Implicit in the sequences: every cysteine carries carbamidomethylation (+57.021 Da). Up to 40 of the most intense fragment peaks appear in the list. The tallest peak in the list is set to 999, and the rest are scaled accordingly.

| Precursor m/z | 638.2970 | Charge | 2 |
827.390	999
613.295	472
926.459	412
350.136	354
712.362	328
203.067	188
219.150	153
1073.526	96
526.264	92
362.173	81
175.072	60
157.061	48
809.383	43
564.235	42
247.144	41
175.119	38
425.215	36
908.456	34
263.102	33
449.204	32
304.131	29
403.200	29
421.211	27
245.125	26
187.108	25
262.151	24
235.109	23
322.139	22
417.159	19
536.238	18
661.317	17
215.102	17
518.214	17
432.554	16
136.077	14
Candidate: SDFVDVSTYSR [confident, 99%]
Modified residues: none
Elemental formula: C55H82N14O21
Monoisotopic mass: 1274.5779 Da
Matched intensity: 95%
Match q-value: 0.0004
Neutral mass: 1274.579 Da
What each peak is: 175.12 = y1 | 262.15 = y2 | 425.22 = y3 | 526.26 = y4 | 613.30 = y5 | 712.36 = y6 | 827.39 = y7 | 926.46 = y8 | 1073.53 = y9 | 203.07 = b2 | 350.14 = b3 | 449.20 = b4 | 564.24 = b5 | 245.13 = y2-NH3 | 809.38 = y7-H2O | 908.46 = y8-H2O | 175.07 = a2 | 322.14 = a3 | 421.21 = a4 | 536.24 = a5 | 187.11 = int. VS | 215.10 = int. VD | 219.15 = int. FV-CO | 235.11 = int. DF-CO | 247.14 = int. FV | 263.10 = int. DF | 362.17 = int. DFV | 136.08 = immonium Y

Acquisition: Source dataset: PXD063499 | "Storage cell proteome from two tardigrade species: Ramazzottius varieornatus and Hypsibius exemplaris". The study covers Ramazzottius varieornatus and Hypsibius exemplaris. Sample conditions: material: storage cells; treatment: starved 48 h. Enzyme: trypsin. The instrument in this experiment was Orbitrap Exploris 480; ions were fragmented by HCD.